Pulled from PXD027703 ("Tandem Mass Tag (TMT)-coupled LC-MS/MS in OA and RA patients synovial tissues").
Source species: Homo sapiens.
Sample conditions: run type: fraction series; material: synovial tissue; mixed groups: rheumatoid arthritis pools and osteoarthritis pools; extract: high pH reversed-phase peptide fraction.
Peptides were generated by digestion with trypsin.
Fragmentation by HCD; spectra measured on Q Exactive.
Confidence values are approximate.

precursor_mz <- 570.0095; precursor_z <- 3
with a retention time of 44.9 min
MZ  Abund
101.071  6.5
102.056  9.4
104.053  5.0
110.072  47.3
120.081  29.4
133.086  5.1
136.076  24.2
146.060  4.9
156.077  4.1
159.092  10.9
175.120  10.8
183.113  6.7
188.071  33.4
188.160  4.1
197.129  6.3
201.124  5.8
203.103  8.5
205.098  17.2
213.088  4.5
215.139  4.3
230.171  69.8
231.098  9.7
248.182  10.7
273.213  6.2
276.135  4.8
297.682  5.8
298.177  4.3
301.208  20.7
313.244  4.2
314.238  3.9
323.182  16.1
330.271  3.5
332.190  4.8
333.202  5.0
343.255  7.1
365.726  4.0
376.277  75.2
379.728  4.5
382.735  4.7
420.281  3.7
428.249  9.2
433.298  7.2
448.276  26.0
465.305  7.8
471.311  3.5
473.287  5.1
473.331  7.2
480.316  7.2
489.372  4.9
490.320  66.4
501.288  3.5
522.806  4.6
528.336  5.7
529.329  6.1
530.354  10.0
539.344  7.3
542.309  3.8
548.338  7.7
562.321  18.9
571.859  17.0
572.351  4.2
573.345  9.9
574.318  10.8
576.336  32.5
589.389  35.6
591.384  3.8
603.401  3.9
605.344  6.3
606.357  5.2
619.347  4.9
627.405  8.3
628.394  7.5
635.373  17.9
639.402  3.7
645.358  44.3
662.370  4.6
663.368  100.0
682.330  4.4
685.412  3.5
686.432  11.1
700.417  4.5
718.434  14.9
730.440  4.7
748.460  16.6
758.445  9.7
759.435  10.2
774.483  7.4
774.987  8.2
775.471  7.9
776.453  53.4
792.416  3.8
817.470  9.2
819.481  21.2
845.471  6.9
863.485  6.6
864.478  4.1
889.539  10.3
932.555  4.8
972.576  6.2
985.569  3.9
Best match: [+229.1629]-AFQSLLTEVNK[+229.1629] 99%
Formula: C72[13C]8H132N16[15N]2O22
Share of listed intensity explained: 58%
Cleavages seen: 10 of 10
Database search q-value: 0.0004
Neutral mass: 1707.007 Da
Fragment assignments: 376.28: y1, 490.32: y2, 589.39: y3, 718.43: y4, 819.48: y5, 301.21: b1, 448.28: b2, 576.34: b3, 663.37: b4, 776.45: b5, 889.54: b6, 700.42: y4-H2O, 645.36: b4-H2O, 758.45: b5-H2O, 972.58: b7-H2O, 273.21: a1, 420.28: a2, 548.34: a3, 635.37: a4, 748.46: a5, 183.11: internal SL-H2O, 197.13: internal LT-H2O, 201.12: internal SL, 203.10: internal TE-CO, 213.09: internal TE-H2O, 215.14: internal LT, 231.10: internal TE, 276.14: internal FQ, 101.07: imm. Q, 102.06: imm. E, 120.08: imm. F, 230.17: tag ion